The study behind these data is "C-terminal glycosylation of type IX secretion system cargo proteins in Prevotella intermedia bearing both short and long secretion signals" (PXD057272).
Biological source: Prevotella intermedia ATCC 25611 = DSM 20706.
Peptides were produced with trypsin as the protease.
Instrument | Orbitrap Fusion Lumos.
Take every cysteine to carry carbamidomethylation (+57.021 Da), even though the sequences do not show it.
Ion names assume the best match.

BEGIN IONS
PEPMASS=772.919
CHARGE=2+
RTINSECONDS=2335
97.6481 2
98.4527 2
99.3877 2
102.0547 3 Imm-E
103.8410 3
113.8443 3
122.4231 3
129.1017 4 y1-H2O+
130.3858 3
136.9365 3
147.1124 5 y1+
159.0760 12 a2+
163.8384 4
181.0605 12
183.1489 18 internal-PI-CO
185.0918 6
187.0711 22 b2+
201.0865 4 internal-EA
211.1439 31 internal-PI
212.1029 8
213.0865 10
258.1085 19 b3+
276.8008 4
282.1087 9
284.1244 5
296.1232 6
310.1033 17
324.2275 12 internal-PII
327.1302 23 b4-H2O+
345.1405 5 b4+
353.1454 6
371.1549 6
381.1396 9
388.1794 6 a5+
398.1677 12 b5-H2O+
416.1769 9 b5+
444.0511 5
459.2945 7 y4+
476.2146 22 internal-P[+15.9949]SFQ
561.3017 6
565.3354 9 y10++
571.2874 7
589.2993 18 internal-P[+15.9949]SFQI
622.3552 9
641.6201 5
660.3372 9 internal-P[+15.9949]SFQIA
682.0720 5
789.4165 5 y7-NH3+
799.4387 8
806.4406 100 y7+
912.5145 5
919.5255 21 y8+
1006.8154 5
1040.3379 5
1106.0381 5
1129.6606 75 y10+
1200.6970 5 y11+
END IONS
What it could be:
1. GEASAPIIP[+15.9949]SFQIAK	toss-up, 50%